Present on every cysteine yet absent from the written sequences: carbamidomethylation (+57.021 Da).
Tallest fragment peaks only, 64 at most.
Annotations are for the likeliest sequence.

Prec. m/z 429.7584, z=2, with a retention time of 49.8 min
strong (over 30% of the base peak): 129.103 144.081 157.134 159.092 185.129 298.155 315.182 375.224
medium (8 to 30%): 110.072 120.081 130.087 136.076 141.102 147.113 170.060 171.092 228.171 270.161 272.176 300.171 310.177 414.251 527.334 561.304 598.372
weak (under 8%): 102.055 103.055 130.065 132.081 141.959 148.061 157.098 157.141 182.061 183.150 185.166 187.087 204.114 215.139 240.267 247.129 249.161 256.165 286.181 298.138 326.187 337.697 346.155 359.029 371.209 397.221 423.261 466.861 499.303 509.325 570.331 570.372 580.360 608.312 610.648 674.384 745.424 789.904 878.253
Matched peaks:
m/z 148.061: y1 +E
m/z 247.129: y2 +V
m/z 375.224: y3 +K
m/z 561.304: y4 +W
m/z 674.384: y5 +I
m/z 337.697: y5++
m/z 745.424: y6 +A
m/z 185.129: b2 +IA
m/z 157.134: a2
m/z 371.209: internal AIW
m/z 414.251: internal WKV
m/z 499.303: internal AIWK
m/z 527.334: internal IWKV
m/z 102.055: imm(E)
m/z 159.092: imm(W)
Peptide call: IAIWKVE (50%); or LALWKVE (50%)
Precursor neutral mass: 857.502 Da

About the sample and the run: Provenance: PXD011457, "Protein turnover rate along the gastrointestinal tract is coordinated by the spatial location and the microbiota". Source species: Mus musculus. Sample conditions: fraction: SAX fraction pH 3. The digesting enzyme was trypsin. Spectra were acquired by HCD fragmentation.